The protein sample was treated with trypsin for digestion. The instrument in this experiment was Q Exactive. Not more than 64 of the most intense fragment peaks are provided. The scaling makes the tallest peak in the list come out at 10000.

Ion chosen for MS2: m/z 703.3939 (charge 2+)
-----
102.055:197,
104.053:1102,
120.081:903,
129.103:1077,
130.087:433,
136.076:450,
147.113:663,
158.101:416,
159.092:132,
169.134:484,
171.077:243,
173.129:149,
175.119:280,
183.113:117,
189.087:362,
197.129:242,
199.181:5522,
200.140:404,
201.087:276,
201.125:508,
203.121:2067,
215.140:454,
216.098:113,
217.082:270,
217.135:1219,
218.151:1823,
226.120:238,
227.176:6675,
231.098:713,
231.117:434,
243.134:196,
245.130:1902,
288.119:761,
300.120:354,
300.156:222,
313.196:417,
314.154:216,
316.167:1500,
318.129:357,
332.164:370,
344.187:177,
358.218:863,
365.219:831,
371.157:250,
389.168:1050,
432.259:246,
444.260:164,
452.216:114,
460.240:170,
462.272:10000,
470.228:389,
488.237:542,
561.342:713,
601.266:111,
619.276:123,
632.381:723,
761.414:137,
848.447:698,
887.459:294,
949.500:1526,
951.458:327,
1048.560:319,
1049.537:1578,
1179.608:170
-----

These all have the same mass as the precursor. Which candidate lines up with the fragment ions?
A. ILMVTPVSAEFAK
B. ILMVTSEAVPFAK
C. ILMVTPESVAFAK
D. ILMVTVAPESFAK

Choose B, ILMVTSEAVPFAK.

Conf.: 0.99
Ion assignments:
102.055	imm E
104.053	imm M
120.081	imm F
129.103	y1-H2O
130.087	y1-NH3
147.113	y1
169.134	int(VP-CO)
171.077	int(TS-H2O)
189.087	int(TS)
197.129	int(VP)
199.181	a2
200.140	y2-H2O
201.087	int(EA)
201.125	y2-NH3
203.121	int(MV-CO)
217.082	int(SE)
217.135	int(LM-CO)
218.151	y2
227.176	b2
231.117	int(MV)
245.130	int(LM)
288.119	int(SEA)
300.120	int(TSE-H2O)
300.156	int(EAV)
314.154	int(MVT-H2O)
316.167	int(PFA)
318.129	int(TSE)
332.164	int(MVT)
358.218	b3
365.219	y3
389.168	int(TSEA)
444.260	y4-H2O
462.272	y4
561.342	y5
632.381	y6
761.414	y7
848.447	y8
949.500	y9
1048.560	y10
1179.608	y11